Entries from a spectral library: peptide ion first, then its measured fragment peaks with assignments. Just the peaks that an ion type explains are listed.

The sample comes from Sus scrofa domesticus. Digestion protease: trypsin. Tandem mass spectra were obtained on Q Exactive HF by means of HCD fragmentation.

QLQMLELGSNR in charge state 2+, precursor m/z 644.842
101.071 40 a1+
175.119 73 y1+
214.155 72 a2+
224.139 45 b2-H2O+
353.181 96 b3-NH3+
433.217 69 y4+
546.298 87 y5+
675.339 97 y6+
788.418 100 y7+
919.466 98 y8+
1047.505 92 y9+
How sure: probable, 90%

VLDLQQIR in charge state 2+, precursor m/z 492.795
101.072 8 immonium Q
158.092 5 y1-NH3+
175.119 28 y1+
185.165 49 a2+
201.124 8 internal LD-CO
213.159 13 b2+
229.119 5 internal LD
242.149 4 internal LQ
257.123 4 internal QQ
288.204 7 y2+
328.186 6 b3+
416.260 8 y3+
544.322 20 y4+
657.405 33 y5+
755.397 4 y6-NH3+
772.429 100 y6+
885.508 15 y7+
How sure: secure, 99%

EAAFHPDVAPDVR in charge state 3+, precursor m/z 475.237
110.071 22 immonium H
120.081 5 immonium F
175.119 16 y1+
213.087 11 internal PD
243.637 30 y4++
274.187 100 y2+
285.135 7 internal FH
356.170 8 internal AFH
389.214 11 y3+
486.268 29 y4+
538.240 22 b5-H2O+
557.301 8 y5+
750.321 40 b7-H2O+
849.385 17 b8-H2O+
868.449 15 y8+
How sure: secure, 99%

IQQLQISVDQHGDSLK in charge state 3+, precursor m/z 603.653
101.070 35 immonium Q
110.071 100 immonium H
129.102 68 y1-H2O+
147.112 63 y1+
242.149 59 b2+
353.181 45 b3-NH3+
370.208 25 b3+
519.282 27 y5+
656.324 21 y6+
899.430 22 y8+
998.476 34 y9+
1085.514 44 y10+
1198.591 27 y11+
How sure: secure, 99%